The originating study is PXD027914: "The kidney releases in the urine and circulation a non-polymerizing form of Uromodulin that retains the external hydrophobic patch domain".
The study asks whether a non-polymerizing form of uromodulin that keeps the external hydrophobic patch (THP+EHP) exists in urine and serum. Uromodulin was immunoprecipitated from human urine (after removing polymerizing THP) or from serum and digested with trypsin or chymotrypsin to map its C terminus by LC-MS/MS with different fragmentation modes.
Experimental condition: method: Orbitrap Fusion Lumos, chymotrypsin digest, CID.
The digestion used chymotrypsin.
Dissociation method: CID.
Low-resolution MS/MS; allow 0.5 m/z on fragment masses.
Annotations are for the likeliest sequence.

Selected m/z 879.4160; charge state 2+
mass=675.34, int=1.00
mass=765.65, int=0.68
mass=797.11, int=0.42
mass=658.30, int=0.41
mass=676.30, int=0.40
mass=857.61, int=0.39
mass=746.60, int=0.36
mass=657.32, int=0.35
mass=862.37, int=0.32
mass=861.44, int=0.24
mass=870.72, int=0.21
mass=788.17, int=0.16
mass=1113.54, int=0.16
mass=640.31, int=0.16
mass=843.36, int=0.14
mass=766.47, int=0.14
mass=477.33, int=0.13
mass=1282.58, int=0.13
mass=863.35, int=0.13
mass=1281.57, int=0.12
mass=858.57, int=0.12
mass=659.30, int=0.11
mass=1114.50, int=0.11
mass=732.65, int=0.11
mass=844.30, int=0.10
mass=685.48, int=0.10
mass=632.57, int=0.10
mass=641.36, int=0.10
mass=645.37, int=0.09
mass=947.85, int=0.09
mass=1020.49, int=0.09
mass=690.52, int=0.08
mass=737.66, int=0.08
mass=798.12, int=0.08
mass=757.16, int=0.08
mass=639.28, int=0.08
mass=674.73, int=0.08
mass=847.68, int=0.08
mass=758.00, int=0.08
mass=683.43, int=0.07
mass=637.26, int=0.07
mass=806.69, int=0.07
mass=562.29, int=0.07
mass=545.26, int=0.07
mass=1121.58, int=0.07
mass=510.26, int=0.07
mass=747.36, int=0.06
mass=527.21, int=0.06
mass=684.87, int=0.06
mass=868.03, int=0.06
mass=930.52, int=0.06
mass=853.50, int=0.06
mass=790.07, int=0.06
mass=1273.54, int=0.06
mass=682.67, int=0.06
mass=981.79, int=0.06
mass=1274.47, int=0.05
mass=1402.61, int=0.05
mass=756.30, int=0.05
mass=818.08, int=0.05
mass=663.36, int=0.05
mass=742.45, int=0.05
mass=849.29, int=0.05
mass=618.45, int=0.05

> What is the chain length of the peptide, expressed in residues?
The peptide is 14 residues long.

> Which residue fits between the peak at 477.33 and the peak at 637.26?
The residue matching the gap of 159.93 is cysteine (C) with carbamidomethylation, residue mass 160.03.

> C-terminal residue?
Phenylalanine, F.

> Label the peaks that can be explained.
y4+ = 477.33, y5+ = 637.26, b5+ = 645.37, b6+ = 742.45, b12++ = 746.60, y12++ = 765.65, b13++ = 797.11, b7+ = 857.61, b7+ iso1 = 858.57, parent-H2O++ = 870.72, b8+ = 1020.49, y9+ = 1113.54, y9+ iso1 = 1114.50, b9+ = 1121.58, y10+ = 1273.54, y10+ iso1 = 1274.47, b10+ = 1281.57

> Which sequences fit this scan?
IDKKC[+57.0215]PDYTC[+57.0215]PITF
Estimated confidence: near certain
Also possible: nothing close

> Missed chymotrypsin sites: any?
Cleavage did not occur after Y8; the total is 1.

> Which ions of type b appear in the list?
b5, b6, b7, b8, b9, b10, b12 and b13.